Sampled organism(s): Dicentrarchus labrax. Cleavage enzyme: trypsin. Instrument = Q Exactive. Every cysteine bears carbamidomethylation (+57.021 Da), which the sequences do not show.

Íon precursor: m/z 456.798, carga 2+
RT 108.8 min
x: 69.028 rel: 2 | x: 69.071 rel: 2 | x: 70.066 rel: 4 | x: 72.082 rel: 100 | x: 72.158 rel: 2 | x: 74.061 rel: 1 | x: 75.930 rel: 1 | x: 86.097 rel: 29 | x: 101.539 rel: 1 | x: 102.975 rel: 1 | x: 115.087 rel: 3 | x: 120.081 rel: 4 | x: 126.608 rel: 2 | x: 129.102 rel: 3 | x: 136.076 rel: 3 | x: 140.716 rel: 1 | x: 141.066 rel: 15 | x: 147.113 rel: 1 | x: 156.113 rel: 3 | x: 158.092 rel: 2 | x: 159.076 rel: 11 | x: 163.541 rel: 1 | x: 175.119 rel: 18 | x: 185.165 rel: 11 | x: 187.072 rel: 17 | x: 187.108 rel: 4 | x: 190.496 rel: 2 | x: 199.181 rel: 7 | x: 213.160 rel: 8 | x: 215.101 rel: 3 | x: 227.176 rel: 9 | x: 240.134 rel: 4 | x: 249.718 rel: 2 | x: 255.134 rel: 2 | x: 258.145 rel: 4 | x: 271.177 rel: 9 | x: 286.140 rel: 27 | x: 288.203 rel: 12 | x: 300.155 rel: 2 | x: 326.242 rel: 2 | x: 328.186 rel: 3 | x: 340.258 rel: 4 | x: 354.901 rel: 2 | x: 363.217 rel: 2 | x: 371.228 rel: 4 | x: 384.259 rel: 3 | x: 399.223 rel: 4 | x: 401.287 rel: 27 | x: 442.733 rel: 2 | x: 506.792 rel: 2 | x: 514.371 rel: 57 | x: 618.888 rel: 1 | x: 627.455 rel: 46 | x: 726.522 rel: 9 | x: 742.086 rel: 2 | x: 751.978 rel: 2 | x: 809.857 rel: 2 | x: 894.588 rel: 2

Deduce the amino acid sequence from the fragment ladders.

Neutral mass 911.581 Da (precursor m/z 456.798, 2+).

y series | from C-terminus | start H2O + H+ (19.018):
y1 175.119: +156.101 = R
y2 288.203: +113.084 = L/I
y3 401.287: +113.084 = L/I
y4 514.371: +113.084 = L/I
y5 627.455: +113.084 = L/I
y6 726.522: +99.067 = V
Mass difference, last y ion to MH+: 186.07 = a gap consistent with W, or A + D, or E + G

From the N-terminus, the b series, with one proton (1.007) as its origin:
b? 187.072: +186.065 = a gap consistent with W, or A + D, or E + G
b? 286.140: +99.068 = V
b? 399.223: +113.083 = L/I

What the steps support is <186.065>VLLLLR; they leave the rest open. Mass does not tell L from I, so L stands for either.

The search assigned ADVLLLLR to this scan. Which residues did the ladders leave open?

AD weighs 186.064, for the gap of 186.065.
The whole peptide comes to 911.580 Da, against 911.581 measured.

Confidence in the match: 99%
Ion assignments: 72.082 (Imm-V), 86.097 (Imm-L/I), 158.092 (y1-NH3+), 159.076 (a2+), 175.119 (y1+), 185.165 (int. VL-CO), 187.072 (b2+), 187.108 (int. DV-CO), 199.181 (int. LL-CO), 213.160 (int. VL), 215.101 (int. DV), 227.176 (int. LL), 258.145 (a3+), 271.177 (y2-NH3+), 286.140 (b3+), 288.203 (y2+), 326.242 (int. VLL), 328.186 (int. DVL), 340.258 (int. LLL), 371.228 (a4+), 384.259 (y3-NH3+), 399.223 (b4+), 401.287 (y3+), 514.371 (y4+), 627.455 (y5+), 726.522 (y6+)